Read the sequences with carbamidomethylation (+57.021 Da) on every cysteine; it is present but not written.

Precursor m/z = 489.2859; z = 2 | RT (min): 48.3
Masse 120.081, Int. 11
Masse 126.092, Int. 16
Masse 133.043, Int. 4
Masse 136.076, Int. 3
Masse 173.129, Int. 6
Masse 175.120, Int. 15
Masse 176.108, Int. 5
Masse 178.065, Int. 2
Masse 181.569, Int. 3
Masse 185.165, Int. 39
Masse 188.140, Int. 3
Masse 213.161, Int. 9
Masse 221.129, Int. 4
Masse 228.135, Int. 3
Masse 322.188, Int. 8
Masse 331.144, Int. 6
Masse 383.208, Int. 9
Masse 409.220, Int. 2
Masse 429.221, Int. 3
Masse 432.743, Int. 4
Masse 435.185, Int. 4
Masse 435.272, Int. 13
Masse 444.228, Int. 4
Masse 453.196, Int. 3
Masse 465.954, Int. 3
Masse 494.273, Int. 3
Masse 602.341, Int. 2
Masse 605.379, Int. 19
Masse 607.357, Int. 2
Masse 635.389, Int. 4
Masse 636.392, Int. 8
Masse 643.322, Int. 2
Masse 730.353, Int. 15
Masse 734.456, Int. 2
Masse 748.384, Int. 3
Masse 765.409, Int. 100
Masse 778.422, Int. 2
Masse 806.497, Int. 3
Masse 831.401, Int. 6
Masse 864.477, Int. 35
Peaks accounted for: 175.120 (y1); 322.188 (y2); 435.272 (y3); 605.379 (y4); 765.409 (y5); 383.208 (y5^2+); 864.477 (y6); 432.743 (y6^2+); 213.161 (b2); 748.384 (y5-NH3); 185.165 (a2); 331.144 (CK[Acetyl] internal); 444.228 (CK[Acetyl]L internal); 120.081 (imm. F); 126.092 (imm. K(ac)-NH3); 133.043 (imm. C(cam))
Plausible peptides: {"IVCK[Acetyl]LFR": "99%"}
Modified residues: acetylation on K4
Formula: C45H76N12O10S
Observed mass: 976.557 Da
Apparently also in the isolation window: FTSSFFSR (2+), giving 409.220 (y3); 643.322 (y5); 730.353 (y6); 831.401 (y7)

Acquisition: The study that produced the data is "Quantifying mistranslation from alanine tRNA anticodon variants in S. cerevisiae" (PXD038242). The specimen is from Saccharomyces cerevisiae. Cleavage enzyme: trypsin. The peptide ions were fragmented by HCD; the mass spectrometer was Orbitrap Eclipse.